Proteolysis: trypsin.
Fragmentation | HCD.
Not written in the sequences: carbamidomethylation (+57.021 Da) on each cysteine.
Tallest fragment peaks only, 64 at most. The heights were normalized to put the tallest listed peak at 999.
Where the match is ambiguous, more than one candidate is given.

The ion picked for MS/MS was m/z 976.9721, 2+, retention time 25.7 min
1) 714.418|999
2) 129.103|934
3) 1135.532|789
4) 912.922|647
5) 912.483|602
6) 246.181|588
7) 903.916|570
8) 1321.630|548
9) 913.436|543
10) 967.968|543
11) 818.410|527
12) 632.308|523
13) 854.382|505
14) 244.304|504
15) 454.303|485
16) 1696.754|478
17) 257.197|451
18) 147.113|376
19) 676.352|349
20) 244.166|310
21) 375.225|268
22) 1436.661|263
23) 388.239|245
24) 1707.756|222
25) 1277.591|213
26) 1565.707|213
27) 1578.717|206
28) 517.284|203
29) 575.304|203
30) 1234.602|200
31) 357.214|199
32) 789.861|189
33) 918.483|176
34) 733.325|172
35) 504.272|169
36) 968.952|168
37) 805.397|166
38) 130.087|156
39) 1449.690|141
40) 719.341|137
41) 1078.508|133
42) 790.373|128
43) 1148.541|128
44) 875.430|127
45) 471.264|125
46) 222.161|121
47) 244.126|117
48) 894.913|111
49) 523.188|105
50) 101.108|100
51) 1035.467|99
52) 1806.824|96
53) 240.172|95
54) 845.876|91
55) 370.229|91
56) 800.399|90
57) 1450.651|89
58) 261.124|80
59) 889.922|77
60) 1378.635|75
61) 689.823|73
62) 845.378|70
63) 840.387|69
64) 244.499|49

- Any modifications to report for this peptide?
  No modifications to list.

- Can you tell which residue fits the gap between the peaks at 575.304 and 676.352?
  Gap: 101.048 | Match: threonine (T) | Residue mass: 101.048

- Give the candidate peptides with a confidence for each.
  #1 KKMEDSVGCLETAEEVK (prob. 0.99)

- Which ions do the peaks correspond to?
  101.108 is a1 | 129.103 is y1-18 | 130.087 is y1-17 | 147.113 is y1 | 240.172 is b2-17 | 246.181 is y2 | 257.197 is b2 | 357.214 is y3-18 | 370.229 is b3-18 | 375.225 is y3 | 388.239 is b3 | 504.272 is y4 | 517.284 is b4 | 575.304 is y5 | 632.308 is b5 | 676.352 is y6 | 689.823 is b12^2 | 719.341 is b6 | 789.861 is b14^2 | 800.399 is b7-18 | 805.397 is y7 | 818.410 is b7 | 845.378 is b15-18^2 | 845.876 is b15-17^2 | 854.382 is b15^2 | 875.430 is b8 | 894.913 is b16-18^2 | 903.916 is b16^2 | 912.922 is y16^2 | 918.483 is y8 | 967.968 is parent-18^2 | 1035.467 is b9 | 1078.508 is y9 | 1135.532 is y10 | 1148.541 is b10 | 1234.602 is y11 | 1277.591 is b11 | 1321.630 is y12 | 1378.635 is b12 | 1436.661 is y13 | 1449.690 is b13 | 1565.707 is y14 | 1578.717 is b14 | 1696.754 is y15 | 1707.756 is b15 | 1806.824 is b16

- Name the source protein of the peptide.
  Myosin-9 (MYH9, P35579), residues 1371 to 1387.